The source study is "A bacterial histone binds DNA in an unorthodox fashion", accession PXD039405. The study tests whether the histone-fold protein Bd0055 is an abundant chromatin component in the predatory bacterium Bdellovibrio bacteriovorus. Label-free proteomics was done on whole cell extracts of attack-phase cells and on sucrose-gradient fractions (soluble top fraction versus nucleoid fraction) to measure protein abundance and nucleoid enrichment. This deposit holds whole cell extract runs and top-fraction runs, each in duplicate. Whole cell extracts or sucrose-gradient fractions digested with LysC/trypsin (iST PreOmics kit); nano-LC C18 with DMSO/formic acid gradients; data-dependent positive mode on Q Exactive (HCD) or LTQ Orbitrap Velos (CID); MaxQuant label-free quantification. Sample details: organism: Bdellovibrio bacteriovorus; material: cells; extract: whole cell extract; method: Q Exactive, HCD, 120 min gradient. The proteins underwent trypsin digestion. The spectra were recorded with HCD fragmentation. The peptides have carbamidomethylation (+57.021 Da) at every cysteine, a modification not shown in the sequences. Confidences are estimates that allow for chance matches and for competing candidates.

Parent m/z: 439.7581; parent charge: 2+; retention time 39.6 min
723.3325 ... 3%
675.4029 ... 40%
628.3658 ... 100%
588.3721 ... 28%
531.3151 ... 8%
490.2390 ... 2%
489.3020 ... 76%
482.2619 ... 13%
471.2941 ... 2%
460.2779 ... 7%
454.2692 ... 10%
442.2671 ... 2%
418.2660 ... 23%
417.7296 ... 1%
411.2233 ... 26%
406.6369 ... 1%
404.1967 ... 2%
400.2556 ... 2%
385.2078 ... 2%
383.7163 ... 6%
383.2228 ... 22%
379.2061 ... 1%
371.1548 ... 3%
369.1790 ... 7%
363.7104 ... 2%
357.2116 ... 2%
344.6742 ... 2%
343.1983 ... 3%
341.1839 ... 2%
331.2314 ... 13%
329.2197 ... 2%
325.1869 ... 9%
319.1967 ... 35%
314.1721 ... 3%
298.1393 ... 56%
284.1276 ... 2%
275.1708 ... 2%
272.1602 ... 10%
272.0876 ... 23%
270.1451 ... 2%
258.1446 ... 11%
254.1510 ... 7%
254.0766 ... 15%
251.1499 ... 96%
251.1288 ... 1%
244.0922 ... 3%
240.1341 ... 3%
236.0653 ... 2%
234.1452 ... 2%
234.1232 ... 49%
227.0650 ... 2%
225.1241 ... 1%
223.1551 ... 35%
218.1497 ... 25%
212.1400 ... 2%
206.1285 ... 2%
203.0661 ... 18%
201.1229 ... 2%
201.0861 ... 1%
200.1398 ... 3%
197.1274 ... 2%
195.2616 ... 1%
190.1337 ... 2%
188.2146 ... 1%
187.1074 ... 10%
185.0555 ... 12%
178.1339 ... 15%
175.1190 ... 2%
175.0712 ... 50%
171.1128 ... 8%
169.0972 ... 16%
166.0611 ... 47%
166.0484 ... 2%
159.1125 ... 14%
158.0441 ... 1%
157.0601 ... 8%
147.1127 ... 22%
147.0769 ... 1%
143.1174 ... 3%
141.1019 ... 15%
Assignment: LHPAEIAK
Match probability: 0.99
Modified residues: none | Chemical formula: C40H67N11O11 | Cleavages seen: 6 of 7 | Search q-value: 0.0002 | Neutral mass: 877.502 Da
Explained peaks: 147.11 = y1 | 200.14 = y2-H2O | 201.12 = y2-NH3 | 218.15 = y2 | 223.16 = a2 | 251.15 = b2 | 298.14 = int PAE | 314.17 = int AEI | 331.23 = y3 | 385.21 = int AEIA | 411.22 = int PAEI | 442.27 = y4-H2O | 460.28 = y4 | 482.26 = int PAEIA | 531.32 = y5 | 628.37 = y6